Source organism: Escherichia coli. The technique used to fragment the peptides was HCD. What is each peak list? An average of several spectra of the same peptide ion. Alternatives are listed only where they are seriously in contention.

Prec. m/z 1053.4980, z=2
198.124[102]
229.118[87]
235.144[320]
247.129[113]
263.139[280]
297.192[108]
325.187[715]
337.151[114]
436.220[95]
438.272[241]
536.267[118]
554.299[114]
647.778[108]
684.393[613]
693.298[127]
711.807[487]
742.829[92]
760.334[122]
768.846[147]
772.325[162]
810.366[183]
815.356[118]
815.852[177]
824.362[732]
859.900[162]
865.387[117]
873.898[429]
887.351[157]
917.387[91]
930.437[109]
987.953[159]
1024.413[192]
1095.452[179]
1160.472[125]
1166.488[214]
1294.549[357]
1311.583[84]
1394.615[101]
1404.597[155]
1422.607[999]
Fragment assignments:
m/z 247.129: y2
m/z 684.393: y6
m/z 263.139: b2
m/z 772.325: b7
m/z 887.351: b8
m/z 1024.413: b9
m/z 1095.452: b10
m/z 1166.488: b11
m/z 1294.549: b12
m/z 647.778: b12^2
m/z 1422.607: b13
m/z 711.807: b13^2
m/z 760.334: b14^2
m/z 824.362: b15^2
m/z 873.898: b16^2
m/z 930.437: b17^2
m/z 987.953: b18^2
m/z 229.118: y2-H2O
m/z 1404.597: b13-H2O
m/z 815.356: b15-H2O^2
m/z 815.852: b15-NH3^2
m/z 865.387: b16-NH3^2
m/z 235.144: a2
m/z 1394.615: a13
m/z 325.187: PQV internal
m/z 438.272: PQVL internal
Hits:
#1 VYAGN(deam)EHN(deam)HAAQQPQVLDI | high
Modifications: deamidation on N5 and deamidation on N8; Calculated monoisotopic mass: 2104.9814 Da; Protein: Large ribosomal subunit protein uL13 (rplM, P0AA10); Stretches of unproven order: V1-Y2, A3-H7